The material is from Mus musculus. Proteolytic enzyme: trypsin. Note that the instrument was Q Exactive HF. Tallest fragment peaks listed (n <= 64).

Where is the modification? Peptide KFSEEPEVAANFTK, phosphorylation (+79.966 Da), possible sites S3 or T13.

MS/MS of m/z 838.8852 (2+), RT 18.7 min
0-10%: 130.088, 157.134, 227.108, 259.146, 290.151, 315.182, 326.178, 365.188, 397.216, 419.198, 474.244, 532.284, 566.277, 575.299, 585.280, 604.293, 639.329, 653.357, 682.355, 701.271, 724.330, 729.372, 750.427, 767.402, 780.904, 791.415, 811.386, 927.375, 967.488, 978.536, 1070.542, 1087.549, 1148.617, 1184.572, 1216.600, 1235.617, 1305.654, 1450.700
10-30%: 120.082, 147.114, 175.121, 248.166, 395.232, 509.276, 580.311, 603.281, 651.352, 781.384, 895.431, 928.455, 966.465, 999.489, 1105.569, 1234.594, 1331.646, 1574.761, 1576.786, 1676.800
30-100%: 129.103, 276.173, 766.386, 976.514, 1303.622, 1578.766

KFS(ph)EEPEVAANFTK, with S3 as the site. When tested against y4 at 509.276, y6 at 651.352 and y9 at 976.514, the placement at S3 holds and the placement at T13 does not.

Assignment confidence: 99%
Fragment annotation: [(120.082, "Imm-F"), (129.103, "y1-H2O"), (130.088, "y1-NH3"), (147.114, "y1"), (248.166, "y2"), (259.146, "b2-NH3"), (276.173, "b2"), (395.232, "y3"), (474.244, "b4-H3PO4"), (509.276, "y4"), (580.311, "y5"), (603.281, "b5-H3PO4"), (651.352, "y6"), (701.271, "b5"), (750.427, "y7"), (928.455, "b8-H3PO4"), (976.514, "y9"), (999.489, "b9-H3PO4"), (1087.549, "y10-H2O"), (1105.569, "y10"), (1184.572, "b11-H3PO4"), (1216.600, "y11-H2O"), (1234.594, "y11"), (1303.622, "y12-H3PO4"), (1331.646, "b12-H3PO4"), (1450.700, "y13-H3PO4")]